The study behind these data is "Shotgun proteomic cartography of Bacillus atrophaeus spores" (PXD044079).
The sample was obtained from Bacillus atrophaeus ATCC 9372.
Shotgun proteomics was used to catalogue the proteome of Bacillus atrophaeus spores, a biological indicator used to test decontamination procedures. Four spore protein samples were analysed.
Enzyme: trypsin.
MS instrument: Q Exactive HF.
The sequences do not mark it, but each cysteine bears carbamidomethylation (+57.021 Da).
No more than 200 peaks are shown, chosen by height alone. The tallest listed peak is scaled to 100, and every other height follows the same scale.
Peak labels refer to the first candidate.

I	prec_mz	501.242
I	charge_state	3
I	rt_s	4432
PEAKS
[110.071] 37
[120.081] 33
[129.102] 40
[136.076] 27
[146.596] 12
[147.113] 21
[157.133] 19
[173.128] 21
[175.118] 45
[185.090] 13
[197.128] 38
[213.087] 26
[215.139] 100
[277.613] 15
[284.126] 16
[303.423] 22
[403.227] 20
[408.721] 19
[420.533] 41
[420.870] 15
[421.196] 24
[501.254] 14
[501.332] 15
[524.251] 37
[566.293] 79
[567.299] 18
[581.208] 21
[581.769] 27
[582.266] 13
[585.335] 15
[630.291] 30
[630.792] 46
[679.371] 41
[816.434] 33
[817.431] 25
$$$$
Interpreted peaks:
175.118 y1 +R
403.227 y3 +ID
566.293 y4 +Y
679.371 y5 +L
816.434 y6 +H
408.721 y6^2
524.251 y8^2 +AC
581.769 y9^2 +D
630.291 y10^2 +P
420.533 y10^3
215.139 a2
185.090 internal PD-28
213.087 internal PD
581.208 internal PDACH
110.071 H immonium
136.076 Y immonium
420.870 y10^3 13C
567.299 y4 13C
582.266 y9^2 13C
630.792 y10^2 13C
817.431 y6 13C
Peptide: ELPDACHLYIDR (confident, 99%)
Chemical formula: C65H100N18O21S | Calculated monoisotopic mass: 1500.7031 Da | Share of listed intensity explained: 70% | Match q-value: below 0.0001 | Protein's organism: Bacillus atrophaeus | Observed mass: 1500.704 Da | Order taken from the database: E1-L2, A5-C6, I10-D11